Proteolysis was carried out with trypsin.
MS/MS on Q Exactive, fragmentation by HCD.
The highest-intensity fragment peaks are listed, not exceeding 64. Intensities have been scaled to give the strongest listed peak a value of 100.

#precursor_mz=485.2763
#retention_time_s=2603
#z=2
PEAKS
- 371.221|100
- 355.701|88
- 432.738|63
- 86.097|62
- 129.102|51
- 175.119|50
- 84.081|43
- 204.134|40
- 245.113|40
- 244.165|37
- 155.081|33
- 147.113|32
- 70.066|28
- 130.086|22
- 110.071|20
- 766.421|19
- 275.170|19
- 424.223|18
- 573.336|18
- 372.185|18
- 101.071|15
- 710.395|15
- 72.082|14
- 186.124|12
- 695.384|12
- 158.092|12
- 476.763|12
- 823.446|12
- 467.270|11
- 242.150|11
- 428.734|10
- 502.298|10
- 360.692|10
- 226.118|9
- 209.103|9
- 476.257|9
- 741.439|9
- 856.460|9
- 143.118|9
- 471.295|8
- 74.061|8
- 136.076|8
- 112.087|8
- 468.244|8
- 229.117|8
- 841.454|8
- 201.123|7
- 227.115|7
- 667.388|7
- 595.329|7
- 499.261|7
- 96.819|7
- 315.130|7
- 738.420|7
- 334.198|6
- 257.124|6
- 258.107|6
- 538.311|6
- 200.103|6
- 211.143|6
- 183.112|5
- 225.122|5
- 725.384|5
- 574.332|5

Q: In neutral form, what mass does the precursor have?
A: 968.538 Da, calculated as (m/z − 1.00728) × 2.

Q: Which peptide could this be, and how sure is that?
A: LDNRPVAGK
Conf.: firm

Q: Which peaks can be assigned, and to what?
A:
  70.066 P immonium
  72.082 V immonium
  84.081 K-NH3 immonium
  86.097 L/I immonium
  112.087 R-NH3 immonium
  129.102 y(1)-H2O
  130.086 y(1)-NH3
  147.113 y(1)
  186.124 y(2)-H2O
  201.123 a(2)
  204.134 y(2)
  229.117 b(2)
  275.170 y(3)
  371.221 y(7)++
  428.734 y(8)++
  467.270 internal-NRPV
  471.295 y(5)
  476.763 prec-NH3++
  499.261 b(4)
  667.388 a(6)
  695.384 b(6)
  738.420 a(7)
  741.439 y(7)
  766.421 b(7)
  823.446 b(8)
  856.460 y(8)

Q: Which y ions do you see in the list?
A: y1, y2, y3, y5, y7 and y8.